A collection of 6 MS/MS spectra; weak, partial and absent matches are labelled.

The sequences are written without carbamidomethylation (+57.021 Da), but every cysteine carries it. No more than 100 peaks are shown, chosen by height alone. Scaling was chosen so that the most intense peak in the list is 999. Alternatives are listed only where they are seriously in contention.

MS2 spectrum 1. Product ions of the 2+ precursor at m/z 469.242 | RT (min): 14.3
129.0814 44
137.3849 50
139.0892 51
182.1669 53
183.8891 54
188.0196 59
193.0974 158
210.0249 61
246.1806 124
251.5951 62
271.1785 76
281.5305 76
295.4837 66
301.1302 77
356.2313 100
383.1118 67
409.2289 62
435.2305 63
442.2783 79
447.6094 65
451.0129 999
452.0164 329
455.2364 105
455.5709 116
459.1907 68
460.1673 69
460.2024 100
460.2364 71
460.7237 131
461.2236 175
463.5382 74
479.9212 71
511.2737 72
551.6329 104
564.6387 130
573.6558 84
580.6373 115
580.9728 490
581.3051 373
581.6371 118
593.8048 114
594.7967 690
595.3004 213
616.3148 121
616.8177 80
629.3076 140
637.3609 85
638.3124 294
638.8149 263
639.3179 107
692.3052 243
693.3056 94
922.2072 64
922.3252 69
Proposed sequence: no confident match

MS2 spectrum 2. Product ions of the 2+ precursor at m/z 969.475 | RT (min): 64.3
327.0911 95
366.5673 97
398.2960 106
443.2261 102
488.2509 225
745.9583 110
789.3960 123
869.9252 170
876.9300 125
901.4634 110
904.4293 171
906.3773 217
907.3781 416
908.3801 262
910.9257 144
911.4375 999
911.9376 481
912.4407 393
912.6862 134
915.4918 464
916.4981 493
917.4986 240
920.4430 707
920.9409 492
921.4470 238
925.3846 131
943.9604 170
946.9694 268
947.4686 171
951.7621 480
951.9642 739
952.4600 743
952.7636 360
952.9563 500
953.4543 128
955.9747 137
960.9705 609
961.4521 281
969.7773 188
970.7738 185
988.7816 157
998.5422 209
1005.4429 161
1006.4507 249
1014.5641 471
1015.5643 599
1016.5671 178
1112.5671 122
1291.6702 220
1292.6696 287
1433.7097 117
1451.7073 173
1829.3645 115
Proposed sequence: unidentified

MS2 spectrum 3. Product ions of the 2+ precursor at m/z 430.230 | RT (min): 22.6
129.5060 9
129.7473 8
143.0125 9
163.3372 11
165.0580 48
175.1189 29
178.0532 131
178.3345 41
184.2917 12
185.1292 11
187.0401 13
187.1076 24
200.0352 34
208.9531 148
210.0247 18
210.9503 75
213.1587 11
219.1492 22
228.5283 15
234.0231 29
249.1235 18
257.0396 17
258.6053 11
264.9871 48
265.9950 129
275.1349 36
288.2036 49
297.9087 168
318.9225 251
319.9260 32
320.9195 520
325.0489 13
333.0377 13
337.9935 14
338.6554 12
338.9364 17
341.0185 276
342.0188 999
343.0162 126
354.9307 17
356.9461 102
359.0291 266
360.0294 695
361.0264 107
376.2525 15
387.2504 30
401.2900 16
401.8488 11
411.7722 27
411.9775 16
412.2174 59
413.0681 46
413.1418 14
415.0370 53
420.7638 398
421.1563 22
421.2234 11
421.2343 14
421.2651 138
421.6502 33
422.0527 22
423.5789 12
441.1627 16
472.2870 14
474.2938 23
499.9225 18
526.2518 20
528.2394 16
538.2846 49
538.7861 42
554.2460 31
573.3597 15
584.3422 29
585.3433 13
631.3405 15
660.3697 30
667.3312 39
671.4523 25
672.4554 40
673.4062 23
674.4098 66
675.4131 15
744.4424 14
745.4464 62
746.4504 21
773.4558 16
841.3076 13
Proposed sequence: EVDDIIR
Match confidence: 50%
Interpreted peaks: 175.1189: y1, 288.2036: y2, 401.2900: y3, 421.2234: precursor-H2O^2, 441.1627: b4-H2O, 554.2460: b5-H2O, 631.3405: y5, 667.3312: b6-H2O

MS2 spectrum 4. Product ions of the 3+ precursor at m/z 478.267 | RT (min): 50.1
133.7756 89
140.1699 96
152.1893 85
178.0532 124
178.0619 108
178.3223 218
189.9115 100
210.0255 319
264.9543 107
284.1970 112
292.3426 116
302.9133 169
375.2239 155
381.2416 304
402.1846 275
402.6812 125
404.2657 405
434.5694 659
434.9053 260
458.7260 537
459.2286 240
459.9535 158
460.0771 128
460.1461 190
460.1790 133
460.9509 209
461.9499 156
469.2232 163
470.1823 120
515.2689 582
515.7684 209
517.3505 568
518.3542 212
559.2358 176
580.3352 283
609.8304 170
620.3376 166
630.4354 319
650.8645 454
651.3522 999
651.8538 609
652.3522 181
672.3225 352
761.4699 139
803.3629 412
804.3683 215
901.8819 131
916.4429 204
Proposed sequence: not identified

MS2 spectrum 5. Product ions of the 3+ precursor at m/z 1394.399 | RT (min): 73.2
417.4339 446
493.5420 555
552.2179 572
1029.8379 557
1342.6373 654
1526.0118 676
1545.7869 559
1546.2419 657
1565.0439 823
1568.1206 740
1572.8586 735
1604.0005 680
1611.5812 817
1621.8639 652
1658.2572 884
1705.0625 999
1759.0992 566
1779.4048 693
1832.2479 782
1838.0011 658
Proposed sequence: not identified

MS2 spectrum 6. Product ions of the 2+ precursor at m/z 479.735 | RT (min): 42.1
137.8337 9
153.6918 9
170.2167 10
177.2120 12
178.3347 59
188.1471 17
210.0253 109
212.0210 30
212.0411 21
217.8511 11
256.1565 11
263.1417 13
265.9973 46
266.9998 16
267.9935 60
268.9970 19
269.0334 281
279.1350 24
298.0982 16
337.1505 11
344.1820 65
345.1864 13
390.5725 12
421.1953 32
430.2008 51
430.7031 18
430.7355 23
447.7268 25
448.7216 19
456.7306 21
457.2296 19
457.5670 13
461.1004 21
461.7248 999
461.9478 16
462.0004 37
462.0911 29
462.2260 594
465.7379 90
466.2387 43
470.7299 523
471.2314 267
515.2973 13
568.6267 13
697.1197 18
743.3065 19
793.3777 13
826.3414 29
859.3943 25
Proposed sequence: unknown

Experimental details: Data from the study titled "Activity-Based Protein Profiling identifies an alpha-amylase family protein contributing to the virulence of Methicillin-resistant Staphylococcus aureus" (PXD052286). Biological source: Staphylococcus aureus. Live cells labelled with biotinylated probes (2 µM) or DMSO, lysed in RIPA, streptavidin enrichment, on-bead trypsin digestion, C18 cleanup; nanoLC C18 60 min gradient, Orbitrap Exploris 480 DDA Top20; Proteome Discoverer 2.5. Sample details: strain: USA300 JE2; material: cells; medium: tryptic soy agar with 100 mM MgCl2; time: 24 h growth; extract: streptavidin enrichment of probe-labelled proteins. Protein cleavage by trypsin. Fragmentation used: CID.